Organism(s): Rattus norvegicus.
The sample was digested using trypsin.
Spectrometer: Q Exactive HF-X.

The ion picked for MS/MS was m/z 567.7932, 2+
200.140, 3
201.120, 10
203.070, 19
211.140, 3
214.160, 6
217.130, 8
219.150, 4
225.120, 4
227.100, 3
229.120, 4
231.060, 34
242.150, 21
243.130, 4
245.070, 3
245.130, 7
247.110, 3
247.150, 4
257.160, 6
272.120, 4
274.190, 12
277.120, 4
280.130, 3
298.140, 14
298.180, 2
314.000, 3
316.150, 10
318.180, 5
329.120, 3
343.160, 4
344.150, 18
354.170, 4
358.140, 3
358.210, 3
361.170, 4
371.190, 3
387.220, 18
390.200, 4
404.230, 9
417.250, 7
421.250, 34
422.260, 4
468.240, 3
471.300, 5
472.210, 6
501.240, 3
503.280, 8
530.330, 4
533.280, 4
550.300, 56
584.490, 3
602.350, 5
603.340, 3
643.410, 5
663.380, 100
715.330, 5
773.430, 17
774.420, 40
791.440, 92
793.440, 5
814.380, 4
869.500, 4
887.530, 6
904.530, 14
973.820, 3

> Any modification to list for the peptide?
No modifications to list.

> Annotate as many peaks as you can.
274.190  y_2
421.250  y_3
550.300  y_4
663.380  y_5
791.440  y_6
904.530  y_7
231.060  b_2
344.150  b_3
472.210  b_4
257.160  y_2-NH3
404.230  y_3-NH3
533.280  y_4-NH3
773.430  y_6-H2O
774.420  y_6-NH3
387.220  y_6-H2O++
203.070  a_2
316.150  a_3
229.120  internal-DI
242.150  internal-IQ
277.120  internal-EF

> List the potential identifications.
DDIQLEFVR
Confidence: confident, 99%

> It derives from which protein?
Dolichyl-diphosphooligosaccharide--protein glycosyltransferase 48 kDa subunit (Ddost, Q641Y0), residues 336 to 344 (shared; other genes: 1).

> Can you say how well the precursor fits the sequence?
Referenced to the computed m/z of 567.7931, the error is +0.1 ppm.

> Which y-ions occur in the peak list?
y2, y3, y4, y5, y6 and y7.